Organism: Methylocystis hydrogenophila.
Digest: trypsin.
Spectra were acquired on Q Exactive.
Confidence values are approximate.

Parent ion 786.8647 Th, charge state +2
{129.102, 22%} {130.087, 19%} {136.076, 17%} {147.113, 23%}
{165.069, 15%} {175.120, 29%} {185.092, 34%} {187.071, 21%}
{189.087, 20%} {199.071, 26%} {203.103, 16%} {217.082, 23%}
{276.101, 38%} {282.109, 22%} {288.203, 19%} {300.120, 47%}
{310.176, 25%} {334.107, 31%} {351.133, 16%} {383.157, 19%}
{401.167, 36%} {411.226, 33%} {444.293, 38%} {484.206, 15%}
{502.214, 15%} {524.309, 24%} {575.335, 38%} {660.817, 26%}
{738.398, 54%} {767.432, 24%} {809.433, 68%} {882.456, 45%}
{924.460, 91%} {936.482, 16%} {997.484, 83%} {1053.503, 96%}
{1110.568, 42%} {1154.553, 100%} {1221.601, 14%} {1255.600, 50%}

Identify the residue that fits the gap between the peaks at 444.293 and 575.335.
The spacing of 131.042 matches methionine (M), whose residue mass is 131.040.

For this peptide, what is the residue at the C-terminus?
Arginine [R].

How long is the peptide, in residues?
A total of 14 residues.

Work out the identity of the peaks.
y1 +R 175.120; y2 +I 288.203; y4 +GV 444.293; y5 +M 575.335; y6 +Y 738.398; y7 +A 809.433; y8 +D 924.460; y9 +E 1053.503; y10 +T 1154.553; y11 +T 1255.600; b2 +DT 217.082; b2-H2O 199.071; b3-H2O 300.120; b4-H2O 401.167; b5-H2O 502.214; a2 189.087; TT-H2O internal 185.092; DA internal 187.071; TT internal 203.103; Imm-Y 136.076

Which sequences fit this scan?
DTTTTEDAYMGVIR
Assignment confidence: near certain, 99%

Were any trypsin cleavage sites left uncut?
It has none.

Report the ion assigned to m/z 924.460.
That peak, m/z 924.460, is y8: the last 8 residues (DAYMGVIR), charge 1+.

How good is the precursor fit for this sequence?
Theory gives m/z 786.8641; the error is then +0.7 ppm.